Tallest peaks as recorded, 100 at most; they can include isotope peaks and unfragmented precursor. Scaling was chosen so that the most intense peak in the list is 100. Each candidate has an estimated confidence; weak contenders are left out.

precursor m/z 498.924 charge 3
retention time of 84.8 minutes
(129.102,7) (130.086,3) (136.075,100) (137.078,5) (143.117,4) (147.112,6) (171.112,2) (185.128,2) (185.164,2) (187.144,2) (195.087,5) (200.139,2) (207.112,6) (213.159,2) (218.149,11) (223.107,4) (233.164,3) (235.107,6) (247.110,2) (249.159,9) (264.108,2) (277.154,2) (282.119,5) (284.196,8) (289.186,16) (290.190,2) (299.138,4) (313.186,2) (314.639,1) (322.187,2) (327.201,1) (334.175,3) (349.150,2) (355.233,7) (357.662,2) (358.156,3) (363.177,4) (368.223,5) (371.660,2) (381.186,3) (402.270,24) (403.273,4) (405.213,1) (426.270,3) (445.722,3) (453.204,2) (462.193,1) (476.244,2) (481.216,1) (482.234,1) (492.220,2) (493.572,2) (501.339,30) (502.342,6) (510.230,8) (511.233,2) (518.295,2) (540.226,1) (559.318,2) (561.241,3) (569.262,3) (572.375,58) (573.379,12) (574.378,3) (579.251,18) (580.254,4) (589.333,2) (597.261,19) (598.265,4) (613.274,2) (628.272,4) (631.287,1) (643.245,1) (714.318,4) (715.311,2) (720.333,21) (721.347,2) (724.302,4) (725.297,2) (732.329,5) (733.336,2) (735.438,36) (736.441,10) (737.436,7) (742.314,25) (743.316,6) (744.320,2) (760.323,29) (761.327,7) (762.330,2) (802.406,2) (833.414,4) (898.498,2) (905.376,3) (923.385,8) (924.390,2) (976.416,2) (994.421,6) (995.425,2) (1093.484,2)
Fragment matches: y1 +K 147.112; y2 +A 218.149; y3 +A 289.186; y4 +L 402.270; y5 +V 501.339; y6 +A 572.375; y7 +Y 735.438; y7(2+) 368.223; y8 +Y 898.498; b2 +GH 195.087; b3 +S 282.119; b4 +V 381.186; b5 +E 510.230; b6 +S 597.261; b6(2+) 299.138; b7 +Y 760.323; b8 +Y 923.385; b8(2+) 462.193; b9 +A 994.421; b10 +V 1093.484; y1-H2O 129.102; y1-NH3 130.086; y2-H2O 200.139; b3-H2O 264.108; b4-H2O 363.177; b5-H2O 492.220; b6-H2O 579.251; b7-H2O 742.314; b7-H2O(2+) 371.660; b8-H2O 905.376; b9-H2O 976.416; a5 482.234; a6 569.262; a7 732.329; AV-CO internal 143.117; AV internal 171.112; LA internal 185.128; VL-CO internal 185.164; YA-CO internal 207.112; VL internal 213.159; YA internal 235.107; AVL internal 284.196; YAV internal 334.175; AVLA internal 355.233; imm Y 136.075; imm Y isotope 137.078; y3 isotope 290.190; y4 isotope 403.273; y5 isotope 502.342; b5 isotope 511.233; y6 isotope 573.379; y6 2nd isotope 574.378; b6-H2O isotope 580.254; b6 isotope 598.265; a7 isotope 733.336; y7 isotope 736.441; b7-H2O isotope 743.316; b7-H2O 2nd isotope 744.320; b7 isotope 761.327; b7 2nd isotope 762.330; b8 isotope 924.390; b9 isotope 995.425
Sequence: GHSVESYYAVLAAK, 0.99
Modified residues: none
Molecular formula: C68H103N17O21
Calculated mass: 1493.7514 Da
Intensity explained: 83%
Cleavages seen: 12 of 13
From protein: Transketolase (WMQ36_01990, A0ABV1D3S5)
Taxon: Enterocloster hominis
Stretches of unproven order: G1-H2

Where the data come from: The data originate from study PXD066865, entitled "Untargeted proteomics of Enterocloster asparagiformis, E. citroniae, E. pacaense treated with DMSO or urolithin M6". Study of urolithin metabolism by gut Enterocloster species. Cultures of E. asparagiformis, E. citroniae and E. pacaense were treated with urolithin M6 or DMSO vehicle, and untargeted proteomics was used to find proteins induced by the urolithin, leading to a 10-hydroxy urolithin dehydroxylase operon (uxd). Recorded for this sample: material: cell lysate; treatment: vehicle (DMSO); time: 4 h. Proteins were cut into peptides with trypsin. What were the spectra measured on? Orbitrap Fusion.